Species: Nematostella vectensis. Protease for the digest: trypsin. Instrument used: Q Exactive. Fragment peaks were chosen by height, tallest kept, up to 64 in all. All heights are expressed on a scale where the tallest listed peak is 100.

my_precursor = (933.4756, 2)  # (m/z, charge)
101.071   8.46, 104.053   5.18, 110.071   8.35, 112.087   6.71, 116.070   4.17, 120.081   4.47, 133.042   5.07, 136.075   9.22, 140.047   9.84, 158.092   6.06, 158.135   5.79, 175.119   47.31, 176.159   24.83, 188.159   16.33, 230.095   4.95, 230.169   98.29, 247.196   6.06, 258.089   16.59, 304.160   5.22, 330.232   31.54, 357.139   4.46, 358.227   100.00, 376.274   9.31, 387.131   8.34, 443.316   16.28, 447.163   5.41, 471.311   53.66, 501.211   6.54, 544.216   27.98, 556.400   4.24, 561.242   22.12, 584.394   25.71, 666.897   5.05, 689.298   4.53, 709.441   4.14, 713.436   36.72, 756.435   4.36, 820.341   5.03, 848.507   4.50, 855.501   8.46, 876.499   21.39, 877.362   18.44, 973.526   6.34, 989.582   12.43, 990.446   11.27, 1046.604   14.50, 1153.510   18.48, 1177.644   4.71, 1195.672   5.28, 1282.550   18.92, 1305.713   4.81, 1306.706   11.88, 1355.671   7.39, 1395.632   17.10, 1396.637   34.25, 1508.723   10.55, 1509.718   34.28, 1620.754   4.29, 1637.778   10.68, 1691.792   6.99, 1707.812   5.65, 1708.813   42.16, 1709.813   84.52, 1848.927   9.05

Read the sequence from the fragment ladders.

Charge 2+ and m/z 933.4756 put the neutral mass of the precursor at 1864.937 Da.

Beginning at water plus a proton (19.018), read the y ions from the C-terminus:
y1 175.119: +156.101 = R
y2 304.160: +129.041 = E
y4 561.242: +257.082 = a gap that fits C(+57.02) + P, or E + Q (order open)
y5 689.298: +128.056 = Q
y6 820.341: +131.043 = M
y7 877.362: +57.021 = G
y8 990.446: +113.084 = L/I
y9 1153.510: +163.064 = Y
y10 1282.550: +129.040 = E
y11 1395.632: +113.082 = L/I
y12 1508.723: +113.091 = L/I
From the last y ion up to MH+: 357.22 = Q with the terminal +229.16

With a proton (1.007) as the starting point, the b ladder from the N-terminus reads:
b1 358.227: +357.220 = Q with the terminal +229.16
b2 471.311: +113.084 = L/I
b3 584.394: +113.083 = L/I
b4 713.436: +129.042 = E
b5 876.499: +163.063 = Y
b6 989.582: +113.083 = L/I
b7 1046.604: +57.022 = G
b8 1177.644: +131.040 = M
b9 1305.713: +128.069 = Q

From these steps alone: [TMT6plex]-QLLEYLGMQ<257.082>ER. L is written for L/I.

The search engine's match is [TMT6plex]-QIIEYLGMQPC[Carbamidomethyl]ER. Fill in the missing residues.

The gap of 257.082 is PC[Carbamidomethyl], calculated 257.083.
Calculated mass 1864.938 Da; observed 1864.937 Da.

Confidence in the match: 0.99
Fragment assignments: immonium Q 101.07; immonium M 104.05; immonium R-NH3 112.09; immonium C(cam) 133.04; immonium Y 136.08; y(1)-NH3 158.09; y(1) 175.12; int. PC[Carbamidomethyl]-CO 230.10; intact tag 230.17; int. PC[Carbamidomethyl] 258.09; y(2) 304.16; a(1) 330.23; b(1) 358.23; int. PC[Carbamidomethyl]E 387.13; a(2) 443.32; y(3)-NH3 447.16; b(2) 471.31; y(4)-NH3 544.22; a(3) 556.40; y(4) 561.24; b(3) 584.39; y(5) 689.30; b(4) 713.44; y(6) 820.34; a(5) 848.51; b(5) 876.50; y(7) 877.36; b(6) 989.58; y(8) 990.45; b(7) 1046.60; y(9) 1153.51; b(8) 1177.64; y(10) 1282.55; b(9) 1305.71; y(11) 1395.63; y(12) 1508.72